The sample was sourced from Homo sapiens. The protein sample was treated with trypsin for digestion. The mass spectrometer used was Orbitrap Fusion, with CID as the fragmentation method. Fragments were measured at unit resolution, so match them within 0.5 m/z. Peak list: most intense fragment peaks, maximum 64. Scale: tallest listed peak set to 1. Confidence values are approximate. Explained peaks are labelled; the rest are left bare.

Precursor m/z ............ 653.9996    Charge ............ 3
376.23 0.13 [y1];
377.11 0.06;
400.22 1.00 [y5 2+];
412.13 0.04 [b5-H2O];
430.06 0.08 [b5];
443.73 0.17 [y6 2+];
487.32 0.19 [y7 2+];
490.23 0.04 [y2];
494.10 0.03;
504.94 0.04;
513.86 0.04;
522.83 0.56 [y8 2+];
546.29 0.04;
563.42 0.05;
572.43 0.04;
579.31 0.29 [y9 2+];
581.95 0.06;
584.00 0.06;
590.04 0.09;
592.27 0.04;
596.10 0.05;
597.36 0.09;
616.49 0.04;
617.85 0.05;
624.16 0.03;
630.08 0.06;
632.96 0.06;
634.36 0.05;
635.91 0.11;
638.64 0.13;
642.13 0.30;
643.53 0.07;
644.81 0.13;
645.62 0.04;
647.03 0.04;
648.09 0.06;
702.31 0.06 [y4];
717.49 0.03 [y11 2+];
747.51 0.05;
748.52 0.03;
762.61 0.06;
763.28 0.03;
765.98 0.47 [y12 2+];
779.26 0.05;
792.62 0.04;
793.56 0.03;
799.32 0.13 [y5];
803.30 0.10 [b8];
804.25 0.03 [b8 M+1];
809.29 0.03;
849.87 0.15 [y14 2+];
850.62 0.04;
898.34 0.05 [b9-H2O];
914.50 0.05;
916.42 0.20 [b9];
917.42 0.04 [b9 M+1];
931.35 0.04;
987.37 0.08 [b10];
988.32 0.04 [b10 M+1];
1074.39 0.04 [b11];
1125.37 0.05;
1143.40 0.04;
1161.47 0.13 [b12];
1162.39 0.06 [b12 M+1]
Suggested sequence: SSSPAPEFLASSPPDNK(tmt)
Conf.: 0.99
Competing matches: -
Modifications: a TMT 6/10/11-plex tag on K17
Calculated monoisotopic mass: 1958.9788 Da
Precursor error: -0.9 ppm
Protein's organism: Homo sapiens